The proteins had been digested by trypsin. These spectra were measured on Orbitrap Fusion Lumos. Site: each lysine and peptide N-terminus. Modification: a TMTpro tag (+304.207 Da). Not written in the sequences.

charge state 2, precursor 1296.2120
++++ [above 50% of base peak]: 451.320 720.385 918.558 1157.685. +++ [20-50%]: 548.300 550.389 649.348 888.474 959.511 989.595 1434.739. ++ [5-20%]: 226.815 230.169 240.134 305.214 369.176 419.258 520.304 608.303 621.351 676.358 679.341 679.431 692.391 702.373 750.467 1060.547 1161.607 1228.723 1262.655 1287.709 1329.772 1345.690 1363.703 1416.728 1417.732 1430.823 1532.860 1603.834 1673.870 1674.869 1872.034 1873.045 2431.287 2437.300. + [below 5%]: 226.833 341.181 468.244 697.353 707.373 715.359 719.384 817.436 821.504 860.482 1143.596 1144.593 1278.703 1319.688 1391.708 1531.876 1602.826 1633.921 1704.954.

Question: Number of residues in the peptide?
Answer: 21 residues.

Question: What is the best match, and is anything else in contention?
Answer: NETAPAATTTTAPAAPAAEVK - confident, 99%

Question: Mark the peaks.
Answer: 240.134 [int APA]; 305.214 [cleaved tag]; 341.181 [int TAPA]; 369.176 [int PAAE]; 419.258 [b1]; 451.320 [y1]; 468.244 [int PAAEV]; 520.304 [a2]; 548.300 [b2]; 550.389 [y2]; 621.351 [a3]; 649.348 [b3]; 679.431 [y3]; 692.391 [a4]; 702.373 [b4-H2O]; 720.385 [b4]; 750.467 [y4]; 817.436 [b5]; 821.504 [y5]; 860.482 [a6]; 888.474 [b6]; 918.558 [y6]; 959.511 [b7]; 989.595 [y7]; 1143.596 [b9-H2O]; 1144.593 [b9-H2O M+1]; 1157.685 [y9]; 1161.607 [b9]; 1228.723 [y10]; 1262.655 [b10]; 1287.709 [p-NH3++]; 1329.772 [y11]; 1345.690 [b11-H2O]; 1363.703 [b11]; 1416.728 [b12-H2O]; 1417.732 [b12-H2O M+1]; 1430.823 [y12]; 1434.739 [b12]; 1531.876 [y13]; 1602.826 [b14]; 1603.834 [b14 M+1]; 1673.870 [b15]; 1674.869 [b15 M+1]; 1872.034 [y17]; 1873.045 [y17 M+1]

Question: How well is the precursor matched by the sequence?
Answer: Against the calculated m/z of 1296.2122, the error is -0.2 ppm.